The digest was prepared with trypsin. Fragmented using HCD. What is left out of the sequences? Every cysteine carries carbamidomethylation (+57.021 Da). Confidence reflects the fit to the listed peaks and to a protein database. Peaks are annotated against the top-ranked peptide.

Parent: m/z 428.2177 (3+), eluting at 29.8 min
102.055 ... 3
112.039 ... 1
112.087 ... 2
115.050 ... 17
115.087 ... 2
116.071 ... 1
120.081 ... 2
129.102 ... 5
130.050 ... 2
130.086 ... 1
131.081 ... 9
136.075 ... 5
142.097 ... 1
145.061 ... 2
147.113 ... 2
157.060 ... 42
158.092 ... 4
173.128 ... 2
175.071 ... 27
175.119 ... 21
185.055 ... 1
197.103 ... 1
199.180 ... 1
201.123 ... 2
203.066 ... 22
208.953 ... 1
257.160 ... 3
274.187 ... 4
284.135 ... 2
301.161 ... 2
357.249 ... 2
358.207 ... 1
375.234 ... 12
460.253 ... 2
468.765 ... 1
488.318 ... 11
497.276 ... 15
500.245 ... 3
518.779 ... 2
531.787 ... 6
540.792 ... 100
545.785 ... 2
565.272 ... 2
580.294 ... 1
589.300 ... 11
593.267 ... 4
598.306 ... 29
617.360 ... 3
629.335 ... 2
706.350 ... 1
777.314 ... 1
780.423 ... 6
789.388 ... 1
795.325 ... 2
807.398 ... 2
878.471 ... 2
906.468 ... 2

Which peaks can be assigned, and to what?
y(1) +R (175.119) | y(2) +V (274.187) | y(3) +T (375.234) | y(4) +L (488.318) | y(5) +E (617.360) | y(6) +Y (780.423) | y(7) 2+ +R (468.765) | y(8) 2+ +G (497.276) | y(9) 2+ +S (540.792) | y(10) 2+ +D (598.306) | b(2) +SD (203.066) | b(7) (795.325) | y(1)-NH3 (158.092) | y(2)-NH3 (257.160) | y(3)-NH3 (358.207) | y(7)-NH3 2+ (460.253) | y(9)-H2O 2+ (531.787) | y(10)-H2O 2+ (589.300) | b(2)-H2O (185.055) | b(7)-H2O (777.314) | a(2) (175.071) | int(SG) (145.061) | int(TV-CO) (173.128) | int(TV) (201.123) | int(SGR) (301.161) | immonium E (102.055) | immonium R-NH3 (112.087) | immonium Y (136.075)

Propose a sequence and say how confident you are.
SDSGRYELTVR, probability 99%

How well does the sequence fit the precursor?
With a calculated m/z of 428.2177, the error comes to 0.0 ppm.